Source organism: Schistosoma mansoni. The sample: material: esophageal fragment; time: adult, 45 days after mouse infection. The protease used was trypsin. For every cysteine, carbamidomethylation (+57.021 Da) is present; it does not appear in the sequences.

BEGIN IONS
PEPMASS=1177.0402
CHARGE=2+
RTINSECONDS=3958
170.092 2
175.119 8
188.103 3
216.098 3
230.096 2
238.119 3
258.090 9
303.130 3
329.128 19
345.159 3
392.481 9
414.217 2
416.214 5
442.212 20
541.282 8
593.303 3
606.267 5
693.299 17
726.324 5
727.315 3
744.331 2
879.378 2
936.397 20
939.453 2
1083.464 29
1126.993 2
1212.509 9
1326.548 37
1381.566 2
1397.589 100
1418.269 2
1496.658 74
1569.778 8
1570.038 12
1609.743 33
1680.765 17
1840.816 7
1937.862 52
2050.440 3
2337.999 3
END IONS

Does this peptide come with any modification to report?
The answer is no.

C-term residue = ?
R (arginine).

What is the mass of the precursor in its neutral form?
Neutral mass: 2352.066 Da; formula: (m/z − 1.00728) × 2.

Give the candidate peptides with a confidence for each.
#1 LSNTPCALVANEFGWSGNMER | confident

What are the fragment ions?
y1 at 175.119, internal NT-CO at 188.103, internal NT at 216.098, internal PC-CO at 230.096, internal PC at 258.090, internal SNT at 303.130, internal PCA at 329.128, internal CAL at 345.159, b4 at 416.214, internal PCAL at 442.212, internal PCALV at 541.282, y5 at 606.267, y6 at 693.299, b7-H2O at 726.324, b7 at 744.331, y7 at 879.378, y8 at 936.397, b9-NH3 at 939.453, y9 at 1083.464, y10 at 1212.509, y11 at 1326.548, y12 at 1397.589, y13 at 1496.658, y14 at 1609.743, y15 at 1680.765, y16 at 1840.816, y17 at 1937.862

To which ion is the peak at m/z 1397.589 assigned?
m/z 1397.589 is due to y12, that is, the last 12 residues (ANEFGWSGNMER), charge 1+.

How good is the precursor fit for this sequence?
Against the calculated m/z of 1177.0386, the error is +1.3 ppm.

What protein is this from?
HATPase_c domain-containing protein (A0A5K4FAB9), residues 631 to 651; it is shared, with other genes numbering 2.